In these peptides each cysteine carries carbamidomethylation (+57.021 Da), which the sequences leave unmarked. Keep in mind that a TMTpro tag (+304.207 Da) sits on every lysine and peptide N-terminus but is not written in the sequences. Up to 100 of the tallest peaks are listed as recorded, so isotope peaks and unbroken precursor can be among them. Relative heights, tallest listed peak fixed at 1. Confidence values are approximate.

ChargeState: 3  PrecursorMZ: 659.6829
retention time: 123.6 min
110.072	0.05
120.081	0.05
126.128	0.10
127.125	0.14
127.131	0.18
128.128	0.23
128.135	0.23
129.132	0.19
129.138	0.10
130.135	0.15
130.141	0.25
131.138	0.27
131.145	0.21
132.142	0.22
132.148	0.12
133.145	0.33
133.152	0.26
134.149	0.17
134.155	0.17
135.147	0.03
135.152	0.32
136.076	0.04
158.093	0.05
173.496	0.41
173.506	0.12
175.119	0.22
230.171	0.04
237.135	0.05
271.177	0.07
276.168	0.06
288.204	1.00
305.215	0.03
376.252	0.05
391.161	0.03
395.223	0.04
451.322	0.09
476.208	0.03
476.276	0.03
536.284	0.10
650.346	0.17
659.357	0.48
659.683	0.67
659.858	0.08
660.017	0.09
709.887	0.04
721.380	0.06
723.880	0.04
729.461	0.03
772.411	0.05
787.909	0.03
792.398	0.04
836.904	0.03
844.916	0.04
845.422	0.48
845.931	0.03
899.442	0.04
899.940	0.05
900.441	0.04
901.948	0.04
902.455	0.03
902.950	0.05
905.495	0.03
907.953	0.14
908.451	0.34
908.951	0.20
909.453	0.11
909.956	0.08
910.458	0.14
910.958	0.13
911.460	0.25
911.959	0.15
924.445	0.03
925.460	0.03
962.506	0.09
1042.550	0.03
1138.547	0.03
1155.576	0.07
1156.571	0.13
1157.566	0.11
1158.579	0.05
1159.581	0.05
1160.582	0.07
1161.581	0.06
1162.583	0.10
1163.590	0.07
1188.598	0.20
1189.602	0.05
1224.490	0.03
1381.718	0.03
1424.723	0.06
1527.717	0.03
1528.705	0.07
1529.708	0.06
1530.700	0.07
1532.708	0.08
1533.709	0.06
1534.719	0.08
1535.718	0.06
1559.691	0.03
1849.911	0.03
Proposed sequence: ACPRPEGLNFQDLR
Confidence: very strong
Modifications: only the fixed ones; Molecular formula: C79[13C]7H138N24[15N]2O25S; Theoretical neutral mass: 1976.0223 Da; Cleavages seen: 11 of 13; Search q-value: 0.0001; From protein: Replication protein A 32 kDa subunit (Rpa2, Q62193); Location: 218-231; Species: Mus musculus; Stretches of unproven order: P3-R4, P5-E6
Annotation: 120.081: immonium F | 126.128: tag reporter | 127.125: tag reporter | 127.131: tag reporter | 128.128: tag reporter | 128.135: tag reporter | 129.132: tag reporter | 129.138: tag reporter | 130.135: tag reporter | 130.141: tag reporter | 131.138: tag reporter | 131.145: tag reporter | 132.142: tag reporter | 132.148: tag reporter | 133.145: tag reporter | 133.152: tag reporter | 134.149: tag reporter | 134.155: tag reporter | 135.147: tag reporter | 135.152: tag reporter | 158.093: y1-NH3 | 175.119: y1 | 271.177: y2-NH3 | 288.204: y2 | 305.215: tag ion | 376.252: b1 | 391.161: internal FQD | 395.223: b4++ | 536.284: b2 | 650.346: b9++ | 659.683: precursor+++ | 660.017: precursor+++ isotope | 721.380: y12++ | 723.880: b10++ | 772.411: b4-NH3 | 787.909: b11++ | 792.398: y6 | 836.904: b12-NH3++ | 845.422: b12++ | 845.931: b12++ isotope | 905.495: y7 | 962.506: y8 | 1188.598: y10 | 1189.602: y10 isotope | 1424.723: y12-NH3

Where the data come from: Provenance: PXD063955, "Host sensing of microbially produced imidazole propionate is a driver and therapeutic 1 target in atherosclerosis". The sample derives from Mus musculus. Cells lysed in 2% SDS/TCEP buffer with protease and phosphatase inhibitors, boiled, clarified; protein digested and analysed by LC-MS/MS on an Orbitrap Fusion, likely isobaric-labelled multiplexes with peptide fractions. Protease used: trypsin. Tandem mass spectra were obtained on Orbitrap Fusion by means of HCD fragmentation.